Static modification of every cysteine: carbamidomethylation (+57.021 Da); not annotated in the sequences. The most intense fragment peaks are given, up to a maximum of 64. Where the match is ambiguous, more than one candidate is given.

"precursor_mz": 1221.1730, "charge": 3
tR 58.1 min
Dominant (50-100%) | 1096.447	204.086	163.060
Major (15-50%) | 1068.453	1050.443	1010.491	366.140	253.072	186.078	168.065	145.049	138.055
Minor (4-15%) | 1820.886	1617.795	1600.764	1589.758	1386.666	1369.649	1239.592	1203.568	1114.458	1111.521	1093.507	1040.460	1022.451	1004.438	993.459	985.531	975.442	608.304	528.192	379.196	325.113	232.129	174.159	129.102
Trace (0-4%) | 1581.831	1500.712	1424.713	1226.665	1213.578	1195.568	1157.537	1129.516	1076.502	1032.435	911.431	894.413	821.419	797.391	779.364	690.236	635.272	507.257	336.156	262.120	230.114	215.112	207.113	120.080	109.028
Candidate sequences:
#1 AYTINSFNVTQFNV, glycosylated (about 2044 Da of glycan, composition uncertain) 0.90
Neutral mass: 3660.497 Da
Assignments: y2 232.129, y3 379.196, y4 507.257, y5 608.304, y7 821.419, b3 336.156, b7 797.391, b8 911.431, b9 1010.491, b10 1111.521, b11 1239.592, b12 1386.666, b13 1500.712, b7-H2O 779.364, b8-NH3 894.413, b9-NH3 993.459, b12-NH3 1369.649, a2 207.113, HexNAc fragment oxonium 138.055, HexNAc-2H2O oxonium 168.065, HexNAc-H2O oxonium 186.078, HexNAc oxonium 204.086, HexHexNAc oxonium 366.140, Hex2HexNAc oxonium 528.192, Y3^2 1093.507, Y0 1617.795, Y1 1820.886, internal-TQ 230.114, internal-FN 262.120, F immonium 120.080

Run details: Proteolysis was carried out with trypsin.